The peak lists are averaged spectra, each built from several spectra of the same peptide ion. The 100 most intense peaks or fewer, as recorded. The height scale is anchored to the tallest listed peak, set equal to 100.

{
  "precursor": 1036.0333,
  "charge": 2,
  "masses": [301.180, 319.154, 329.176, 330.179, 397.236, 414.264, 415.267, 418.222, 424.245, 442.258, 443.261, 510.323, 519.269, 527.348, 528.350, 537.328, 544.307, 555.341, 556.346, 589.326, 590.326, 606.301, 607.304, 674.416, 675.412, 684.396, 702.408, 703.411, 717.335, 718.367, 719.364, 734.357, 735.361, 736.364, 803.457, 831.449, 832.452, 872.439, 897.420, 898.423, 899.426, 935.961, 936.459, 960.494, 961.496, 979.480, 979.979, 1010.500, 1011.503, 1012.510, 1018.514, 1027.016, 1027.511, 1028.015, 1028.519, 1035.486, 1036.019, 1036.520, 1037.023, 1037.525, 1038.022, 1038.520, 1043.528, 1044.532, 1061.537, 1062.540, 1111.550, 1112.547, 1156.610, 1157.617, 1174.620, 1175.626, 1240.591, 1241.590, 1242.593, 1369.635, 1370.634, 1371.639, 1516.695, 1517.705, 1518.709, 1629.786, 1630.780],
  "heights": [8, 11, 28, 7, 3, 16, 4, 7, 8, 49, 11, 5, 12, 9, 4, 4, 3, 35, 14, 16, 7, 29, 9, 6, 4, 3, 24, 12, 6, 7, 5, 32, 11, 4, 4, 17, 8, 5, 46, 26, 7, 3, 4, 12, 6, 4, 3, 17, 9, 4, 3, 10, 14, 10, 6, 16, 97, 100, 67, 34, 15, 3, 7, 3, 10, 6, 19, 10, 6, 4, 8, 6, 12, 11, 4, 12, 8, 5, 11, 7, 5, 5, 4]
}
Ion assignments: 319.154: y3 +DGK | 418.222: y4 +V | 519.269: y5 +T | 606.301: y6 +S | 734.357: y7 +Q | 897.420: y8 +Y | 1010.500: y9 +L | 1111.550: y10 +T | 1240.591: y11 +E | 1369.635: y12 +E | 1516.695: y13 +F | 1629.786: y14 +L | 935.961: y17^2 +GAI | 979.480: y18^2 +S | 329.176: b4 | 442.258: b5 +I | 555.341: b6 +L | 702.408: b7 +F | 831.449: b8 +E | 960.494: b9 +E | 1061.537: b10 +T | 1174.620: b11 +L | 717.335: y7-NH3 | 424.245: b5-H2O | 537.328: b6-H2O | 684.396: b7-H2O | 1043.528: b10-H2O | 1156.610: b11-H2O | 301.180: a4 | 414.264: a5 | 527.348: a6 | 674.416: a7 | 803.457: a8 | 1027.016: precursor-H2O^2 | 1027.511: precursor-NH3^2 | 1036.019: precursor^2 | 330.179: b4+i | 415.267: a5+i | 443.261: b5+i | 528.350: a6+i | 556.346: b6+i | 607.304: y6+i | 675.412: a7+i | 703.411: b7+i | 735.361: y7+i | 736.364: y7+2i | 832.452: b8+i | 898.423: y8+i | 899.426: y8+2i | 936.459: y17^2+i | 961.496: b9+i | 979.979: y18^2+i | 1011.503: y9+i | 1012.510: y9+2i | 1028.015: precursor-NH3^2+i | 1028.519: precursor-NH3^2+2i | 1036.520: precursor^2+i | 1037.023: precursor^2+2i | 1037.525: precursor^2+3i | 1044.532: b10-H2O+i | 1062.540: b10+i | 1112.547: y10+i | 1157.617: b11-H2O+i | 1175.626: b11+i | 1241.590: y11+i | 1242.593: y11+2i | 1370.634: y12+i | 1371.639: y12+2i | 1517.705: y13+i | 1518.709: y13+2i | 1630.780: y14+i
Possible sequences:
1. ISGAILFEETLYQSTVDGK	0.99
Modifications: none
Monoisotopic mass: 2070.0521 Da
Cleavages seen: 15 of 18

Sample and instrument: The specimen is from Zea mays. Peptides were fragmented with CID.